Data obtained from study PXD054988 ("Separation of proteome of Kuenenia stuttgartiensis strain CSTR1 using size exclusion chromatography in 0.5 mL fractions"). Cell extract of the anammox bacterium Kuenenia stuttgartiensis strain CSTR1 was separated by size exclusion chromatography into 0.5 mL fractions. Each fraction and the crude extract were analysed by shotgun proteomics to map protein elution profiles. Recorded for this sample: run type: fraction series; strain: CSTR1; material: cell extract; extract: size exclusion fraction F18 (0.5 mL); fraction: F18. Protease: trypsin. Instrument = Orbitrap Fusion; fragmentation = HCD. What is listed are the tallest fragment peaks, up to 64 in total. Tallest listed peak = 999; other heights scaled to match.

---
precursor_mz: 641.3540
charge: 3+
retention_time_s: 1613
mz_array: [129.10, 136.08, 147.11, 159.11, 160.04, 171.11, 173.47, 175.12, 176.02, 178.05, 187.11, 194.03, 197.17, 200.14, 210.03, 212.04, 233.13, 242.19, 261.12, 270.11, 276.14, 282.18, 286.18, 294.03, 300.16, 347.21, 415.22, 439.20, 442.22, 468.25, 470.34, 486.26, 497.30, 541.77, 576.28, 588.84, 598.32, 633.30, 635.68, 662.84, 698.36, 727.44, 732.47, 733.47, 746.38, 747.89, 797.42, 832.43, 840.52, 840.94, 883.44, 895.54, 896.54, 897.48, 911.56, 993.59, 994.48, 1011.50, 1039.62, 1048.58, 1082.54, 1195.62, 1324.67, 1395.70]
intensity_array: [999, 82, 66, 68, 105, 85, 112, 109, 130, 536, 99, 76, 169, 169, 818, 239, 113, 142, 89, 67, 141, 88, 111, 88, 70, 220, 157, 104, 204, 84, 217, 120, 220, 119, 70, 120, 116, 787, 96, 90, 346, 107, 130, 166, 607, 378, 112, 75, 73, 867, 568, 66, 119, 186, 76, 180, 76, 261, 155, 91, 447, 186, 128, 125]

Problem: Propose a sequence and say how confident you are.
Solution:
- KISVVAEIAQHLGNDTAR	confident, 99%

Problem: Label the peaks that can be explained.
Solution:
175.12 → y1 +R
347.21 → y3 +TA
576.28 → y5 +ND
633.30 → y6 +G
746.38 → y7 +L
883.44 → y8 +H
442.22 → y8++
1011.50 → y9 +Q
1082.54 → y10 +A
541.77 → y10++
1195.62 → y11 +I
598.32 → y11++
1324.67 → y12 +E
662.84 → y12++
1395.70 → y13 +A
698.36 → y13++
747.89 → y14++ +V
797.42 → y15++ +V
840.94 → y16++ +S
897.48 → y17++ +I
242.19 → b2 +KI
727.44 → b7
840.52 → b8 +I
911.56 → b9 +A
1039.62 → b10 +Q
588.84 → b11++ +H
994.48 → y9-NH3
832.43 → y16-NH3++
635.68 → precursor-NH3+++
159.11 → int SV-CO
171.11 → int VA
187.11 → int SV
286.18 → int SVV
300.16 → int VAE

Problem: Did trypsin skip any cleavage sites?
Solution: 1 found, after K1.

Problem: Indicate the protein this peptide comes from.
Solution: ATP synthase subunit beta (atpD, Q1Q3H0, Kuenenia stuttgartiensis), residues 44 to 61.

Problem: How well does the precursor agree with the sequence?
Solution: The calculated value is m/z 641.3533, and the resulting error is +1.1 ppm.

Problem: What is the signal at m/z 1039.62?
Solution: Identity of m/z 1039.62: b10 - the first 10 residues (KISVVAEIAQ), charge 1+.